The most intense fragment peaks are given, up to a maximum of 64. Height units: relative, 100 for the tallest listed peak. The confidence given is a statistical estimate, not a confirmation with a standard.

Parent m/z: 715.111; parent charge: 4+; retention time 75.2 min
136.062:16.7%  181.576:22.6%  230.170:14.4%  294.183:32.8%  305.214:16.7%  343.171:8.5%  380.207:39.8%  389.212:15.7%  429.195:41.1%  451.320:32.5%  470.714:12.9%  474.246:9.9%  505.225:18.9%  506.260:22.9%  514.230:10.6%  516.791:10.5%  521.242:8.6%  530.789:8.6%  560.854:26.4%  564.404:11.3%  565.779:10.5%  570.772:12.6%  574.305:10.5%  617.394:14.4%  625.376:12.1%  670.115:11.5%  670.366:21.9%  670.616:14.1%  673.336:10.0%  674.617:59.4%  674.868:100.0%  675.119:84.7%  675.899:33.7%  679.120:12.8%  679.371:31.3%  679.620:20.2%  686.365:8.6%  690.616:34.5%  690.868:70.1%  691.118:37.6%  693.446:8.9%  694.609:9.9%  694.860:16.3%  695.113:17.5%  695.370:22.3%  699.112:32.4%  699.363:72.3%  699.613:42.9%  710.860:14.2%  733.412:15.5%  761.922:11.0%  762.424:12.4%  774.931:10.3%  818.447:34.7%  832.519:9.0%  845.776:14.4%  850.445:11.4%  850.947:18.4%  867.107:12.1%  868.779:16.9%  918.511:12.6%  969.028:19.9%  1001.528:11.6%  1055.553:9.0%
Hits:
1. (tmtpro)-RGS(ph)GDTSISM(ox)DTEASIREIK(tmtpro), near certain
PTMs: a TMTpro tag on the N-terminus, phosphorylation on S3, oxidation on M10 and a TMTpro tag on K20 | Elemental formula: C102[13C]14H200N29[15N]4O45PS | Explained intensity: 50% | Protein match: Leucine-rich repeat flightless-interacting protein 1 (Lrrfip1, Q3UZ39) | Taxon: Mus musculus | Stretches of unproven order: R1-S3, G4-D5, T6-I8, S9-M10, A14-R17
Explained peaks: 451.32 = y1; 564.40 = y2; 693.45 = y3; 560.85 = y7^2+; 625.38 = y8^2+; 675.90 = y9^2+; 733.41 = y10^2+; 850.45 = y12^2+; 343.17 = b3^2+; 429.20 = b5^2+; 832.52 = y4-NH3; 818.45 = y12-CH4SO^2+; 294.18 = b3-H3PO4^2+; 380.21 = b5-H3PO4^2+; 470.71 = b6-H2O^2+; 474.25 = b7-H3PO4^2+; 514.23 = b7-H2O^2+; 530.79 = b8-H3PO4^2+; 570.77 = b8-H2O^2+; 574.31 = b9-H3PO4^2+; 690.62 = precursor-H3PO4^4+; 699.11 = precursor-CH4SO^4+; 710.86 = precursor-NH3^4+; 305.21 = cleaved tag; 690.87 = precursor-H3PO4^4+ 13C; 691.12 = precursor-H3PO4^4+ 13C2; 699.36 = precursor-CH4SO^4+ 13C; 699.61 = precursor-CH4SO^4+ 13C2; 850.95 = y12^2+ 13C

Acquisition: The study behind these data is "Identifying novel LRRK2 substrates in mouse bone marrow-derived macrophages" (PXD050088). The sample material stems from Mus musculus. Recorded for this sample: material: bone marrow-derived macrophages. Protein digestion was performed with trypsin. Acquisition: HCD on Orbitrap Eclipse.